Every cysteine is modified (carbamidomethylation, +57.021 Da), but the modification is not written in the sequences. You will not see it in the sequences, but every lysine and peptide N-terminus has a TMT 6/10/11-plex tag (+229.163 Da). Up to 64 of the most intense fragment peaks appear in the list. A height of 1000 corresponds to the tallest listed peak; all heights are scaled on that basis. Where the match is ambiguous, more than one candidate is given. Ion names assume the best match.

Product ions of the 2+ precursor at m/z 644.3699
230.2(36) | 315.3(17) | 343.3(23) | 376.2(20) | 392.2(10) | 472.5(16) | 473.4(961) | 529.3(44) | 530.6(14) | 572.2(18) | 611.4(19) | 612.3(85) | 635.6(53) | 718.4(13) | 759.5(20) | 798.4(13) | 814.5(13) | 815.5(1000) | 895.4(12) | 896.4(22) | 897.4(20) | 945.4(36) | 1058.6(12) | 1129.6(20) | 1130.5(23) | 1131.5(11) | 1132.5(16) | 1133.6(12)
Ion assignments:
315.3 → a1
343.3 → b1
376.2 → y1
473.4 → y2
529.3 → b3
635.6 → prec-H2O++
798.4 → b6-NH3
815.5 → b6
945.4 → y7
Interpretation: IGENGDPK (prob. 98%)
Mods: only the fixed ones | Formula: C50[13C]8H96N12[15N]2O18 | Theoretical neutral mass: 1286.7236 Da | Precursor mass error: +1.3 ppm | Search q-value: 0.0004 | From protein: RWD domain-containing protein 4 (RWDD4, Q6NW29) | Residues: 36-43 | Taxon: Homo sapiens | Observed mass: 1286.725 Da | Order taken from the database: G2-E3, N4-D6

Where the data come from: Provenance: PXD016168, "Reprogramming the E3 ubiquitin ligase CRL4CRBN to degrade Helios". Species sampled: Homo sapiens. Recorded for this sample: run type: fraction series; strain: Jurkat; material: cells; health: T-cell acute lymphoblastic leukemia cell line; time: 4 hours; tmt channels: vehicle (DMSO) x3, ALV1 1 µM, ALV2 1 µM; fraction: 3. The protease here was trypsin. Precursors were fragmented using CID; instrument: Orbitrap Fusion Lumos. Low-resolution MS/MS; allow 0.5 m/z on fragment masses.